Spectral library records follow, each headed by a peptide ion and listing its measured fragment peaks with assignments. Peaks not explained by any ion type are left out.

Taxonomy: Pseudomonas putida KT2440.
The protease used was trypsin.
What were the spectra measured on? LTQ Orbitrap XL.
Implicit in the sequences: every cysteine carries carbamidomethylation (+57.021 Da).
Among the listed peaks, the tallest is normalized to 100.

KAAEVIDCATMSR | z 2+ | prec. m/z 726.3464
(175.118 46.1) (y1)
(200.139 31.0) (b2)
(499.285 22.4) (b5)
(717.832 30.5) (p-NH3 2+)
(840.330 95.8) (y7)
(953.415 94.6) (y8)
(1052.484 75.0) (y9)
(1323.595 100.0) (y12)
Reliability: 0.90